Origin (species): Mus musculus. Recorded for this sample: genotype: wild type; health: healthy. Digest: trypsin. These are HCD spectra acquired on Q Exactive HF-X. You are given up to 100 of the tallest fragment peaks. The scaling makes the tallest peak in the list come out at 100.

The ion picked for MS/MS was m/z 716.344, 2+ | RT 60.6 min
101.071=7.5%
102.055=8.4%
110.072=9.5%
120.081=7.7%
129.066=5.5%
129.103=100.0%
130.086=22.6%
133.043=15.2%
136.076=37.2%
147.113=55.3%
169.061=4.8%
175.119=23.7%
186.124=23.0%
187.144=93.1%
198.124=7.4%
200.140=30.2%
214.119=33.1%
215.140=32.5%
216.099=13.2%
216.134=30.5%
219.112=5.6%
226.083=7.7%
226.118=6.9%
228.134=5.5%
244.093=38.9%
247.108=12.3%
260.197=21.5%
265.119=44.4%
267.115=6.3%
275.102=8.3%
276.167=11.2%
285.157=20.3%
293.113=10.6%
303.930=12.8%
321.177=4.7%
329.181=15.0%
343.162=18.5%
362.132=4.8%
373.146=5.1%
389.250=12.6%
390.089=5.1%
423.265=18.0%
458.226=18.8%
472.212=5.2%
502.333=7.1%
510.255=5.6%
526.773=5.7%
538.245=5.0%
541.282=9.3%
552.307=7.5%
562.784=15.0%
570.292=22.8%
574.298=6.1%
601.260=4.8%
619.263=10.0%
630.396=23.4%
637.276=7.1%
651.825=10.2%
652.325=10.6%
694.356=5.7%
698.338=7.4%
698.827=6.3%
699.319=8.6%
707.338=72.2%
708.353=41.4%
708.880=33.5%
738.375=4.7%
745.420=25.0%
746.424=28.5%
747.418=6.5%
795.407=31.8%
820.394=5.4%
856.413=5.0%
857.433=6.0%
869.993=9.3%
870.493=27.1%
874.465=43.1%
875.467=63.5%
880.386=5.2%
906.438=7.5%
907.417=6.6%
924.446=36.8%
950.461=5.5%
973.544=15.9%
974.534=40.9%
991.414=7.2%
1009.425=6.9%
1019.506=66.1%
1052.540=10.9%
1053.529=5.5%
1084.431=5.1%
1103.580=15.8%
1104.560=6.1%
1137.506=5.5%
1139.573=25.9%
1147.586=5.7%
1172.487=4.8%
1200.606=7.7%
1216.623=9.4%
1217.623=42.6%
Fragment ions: [(147.113, "y1 +K"), (260.197, "y2 +L"), (423.265, "y3 +Y"), (552.307, "y4 +E"), (738.375, "y5 +W"), (795.407, "y6 +G"), (924.446, "y7 +E"), (1052.540, "y8 +K"), (526.773, "y8 2+"), (1139.573, "y9 +S"), (570.292, "y9 2+"), (651.825, "y10 2+ +Y"), (293.113, "b2 +EY"), (637.276, "b5 +SKE"), (880.386, "b7 +GW"), (1009.425, "b8 +E"), (1172.487, "b9 +Y"), (129.103, "y1-H2O"), (130.086, "y1-NH3"), (906.438, "y7-H2O"), (907.417, "y7-NH3"), (275.102, "b2-H2O"), (362.132, "b3-H2O"), (619.263, "b5-H2O"), (991.414, "b8-H2O"), (102.055, "a1"), (265.119, "a2"), (707.338, "parent-H2O 2+"), (136.076, "immonium Y"), (652.325, "y10 2+ 13C")]
Leading candidate: EYSKEGWEYLK (confidence 99%)
Share of listed intensity explained: 35%
Backbone bonds with an ion: 10 of 10
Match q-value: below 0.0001
Stretches of unproven order: none